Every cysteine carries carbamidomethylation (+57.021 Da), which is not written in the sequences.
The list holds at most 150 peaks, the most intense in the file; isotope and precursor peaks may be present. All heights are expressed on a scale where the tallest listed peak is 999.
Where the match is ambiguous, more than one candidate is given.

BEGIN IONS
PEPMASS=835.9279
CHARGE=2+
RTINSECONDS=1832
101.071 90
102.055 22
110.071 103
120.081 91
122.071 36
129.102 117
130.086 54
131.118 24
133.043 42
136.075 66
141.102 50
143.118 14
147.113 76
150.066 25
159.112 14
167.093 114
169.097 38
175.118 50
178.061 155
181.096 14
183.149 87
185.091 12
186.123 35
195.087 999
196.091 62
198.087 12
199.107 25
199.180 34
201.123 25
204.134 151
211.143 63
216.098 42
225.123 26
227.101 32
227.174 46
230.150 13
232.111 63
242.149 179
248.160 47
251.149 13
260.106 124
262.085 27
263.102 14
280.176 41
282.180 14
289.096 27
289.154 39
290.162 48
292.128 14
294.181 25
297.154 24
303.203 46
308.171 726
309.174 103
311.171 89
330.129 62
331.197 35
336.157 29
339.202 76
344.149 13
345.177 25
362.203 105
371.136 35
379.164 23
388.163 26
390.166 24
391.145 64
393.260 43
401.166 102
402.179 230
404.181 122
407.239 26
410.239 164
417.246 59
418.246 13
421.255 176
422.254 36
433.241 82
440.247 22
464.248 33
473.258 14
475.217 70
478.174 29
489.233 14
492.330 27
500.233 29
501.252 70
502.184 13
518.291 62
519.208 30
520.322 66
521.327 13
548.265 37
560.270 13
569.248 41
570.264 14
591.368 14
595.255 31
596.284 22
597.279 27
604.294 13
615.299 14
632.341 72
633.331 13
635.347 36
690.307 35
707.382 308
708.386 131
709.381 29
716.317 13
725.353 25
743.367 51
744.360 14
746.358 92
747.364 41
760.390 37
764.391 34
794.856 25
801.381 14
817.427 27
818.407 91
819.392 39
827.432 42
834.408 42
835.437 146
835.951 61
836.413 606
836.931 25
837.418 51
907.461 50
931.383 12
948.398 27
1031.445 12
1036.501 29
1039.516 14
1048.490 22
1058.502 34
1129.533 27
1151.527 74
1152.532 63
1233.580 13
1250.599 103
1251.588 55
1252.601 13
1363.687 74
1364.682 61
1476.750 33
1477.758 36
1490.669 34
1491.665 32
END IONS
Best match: GHIIVDEFQNTNVKG (99%)
Modified residues: none | Elemental formula: C73H115N21O24 | Calculated monoisotopic mass: 1669.8424 Da | Mass error: -0.7 ppm | Explained intensity: 42% | Cleavages seen: 12 of 14 | Taxon: Homo sapiens | Neutral mass: 1669.841 Da
Peaks accounted for: y2 at 204.13 | y3 at 303.20 | y4 at 417.25 | y5 at 518.29 | y6 at 632.34 | y7 at 760.39 | y8 at 907.46 | y9 at 1036.50 | y10 at 1151.53 | y11 at 1250.60 | y12 at 1363.69 | y13 at 1476.75 | b2 at 195.09 | b3 at 308.17 | b4 at 421.26 | b5 at 520.32 | b6 at 635.35 | b7 at 764.39 | b9 at 1039.52 | y2-18 at 186.12 | y6-17 at 615.30 | y7-17 at 743.37 | y11-17 at 1233.58 | b3-18 at 290.16 | b13-18^2 at 725.35 | a2 at 167.09 | a3 at 280.18 | a4 at 393.26 | a5 at 492.33 | NT-18 internal at 198.09 | II-28 internal at 199.18 | NT internal at 216.10 | II internal at 227.17 | HI internal at 251.15 | imm. Q at 101.07 | imm. E at 102.06 | imm. H at 110.07 | imm. F at 120.08 | b2 iso1 at 196.09 | b3 iso1 at 309.17 | y4 iso1 at 418.25 | b5 iso1 at 521.33 | y10 iso1 at 1152.53 | y12 iso1 at 1364.68 | y13 iso1 at 1477.76

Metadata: Sample source (organism): Homo sapiens. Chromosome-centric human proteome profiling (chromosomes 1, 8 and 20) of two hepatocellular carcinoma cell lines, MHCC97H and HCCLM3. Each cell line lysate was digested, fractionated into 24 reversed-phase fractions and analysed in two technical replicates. Experimental condition: run type: fraction series; strain: MHCC97H; material: cells; health: hepatocellular carcinoma; method: Q Exactive, data-dependent LC-MS/MS. Fragmentation type: HCD.